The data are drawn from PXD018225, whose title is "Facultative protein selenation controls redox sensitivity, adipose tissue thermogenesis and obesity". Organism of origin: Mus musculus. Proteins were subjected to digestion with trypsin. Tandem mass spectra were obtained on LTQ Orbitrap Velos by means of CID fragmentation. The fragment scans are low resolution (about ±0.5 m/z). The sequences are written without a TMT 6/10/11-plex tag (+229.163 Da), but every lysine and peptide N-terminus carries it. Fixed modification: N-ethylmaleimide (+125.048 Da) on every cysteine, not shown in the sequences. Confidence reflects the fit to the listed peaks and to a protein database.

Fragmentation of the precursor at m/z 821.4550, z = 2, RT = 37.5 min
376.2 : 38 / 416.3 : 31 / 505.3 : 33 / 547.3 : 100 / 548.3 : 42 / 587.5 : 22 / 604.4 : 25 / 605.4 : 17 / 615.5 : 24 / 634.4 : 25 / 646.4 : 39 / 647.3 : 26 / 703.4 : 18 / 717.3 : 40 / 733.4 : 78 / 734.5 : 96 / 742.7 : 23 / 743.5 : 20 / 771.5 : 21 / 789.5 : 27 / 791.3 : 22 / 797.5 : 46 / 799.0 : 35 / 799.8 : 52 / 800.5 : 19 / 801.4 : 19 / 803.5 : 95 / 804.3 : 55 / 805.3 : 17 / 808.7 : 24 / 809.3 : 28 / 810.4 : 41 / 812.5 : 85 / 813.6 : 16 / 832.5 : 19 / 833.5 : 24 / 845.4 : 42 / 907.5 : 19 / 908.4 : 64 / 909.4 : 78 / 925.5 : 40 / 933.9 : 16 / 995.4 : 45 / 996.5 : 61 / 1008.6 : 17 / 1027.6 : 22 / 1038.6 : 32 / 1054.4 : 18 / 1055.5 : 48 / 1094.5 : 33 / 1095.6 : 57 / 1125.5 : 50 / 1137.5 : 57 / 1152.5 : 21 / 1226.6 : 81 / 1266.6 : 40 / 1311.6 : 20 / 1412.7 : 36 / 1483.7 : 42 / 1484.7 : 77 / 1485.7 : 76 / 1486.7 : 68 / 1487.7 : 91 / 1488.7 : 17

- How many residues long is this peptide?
  The peptide has 9 residues.

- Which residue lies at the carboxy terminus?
  Lysine, K.

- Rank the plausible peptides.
  WTSLQYEEK
Confidence: 99%
Also possible: nothing close

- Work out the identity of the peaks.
  376.2 → y1
505.3 → y2
634.4 → y3
797.5 → y4
925.5 → y5
1038.6 → y6
1125.5 → y7
1226.6 → y8
416.3 → b1
604.4 → b3
717.3 → b4
845.4 → b5
1008.6 → b6
1137.5 → b7
1266.6 → b8
907.5 → y5-H2O
812.5 → precursor-H2O^2

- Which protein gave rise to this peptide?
  E3 ubiquitin-protein ligase RNF213 (Rnf213, E9Q555), residues 548 to 556.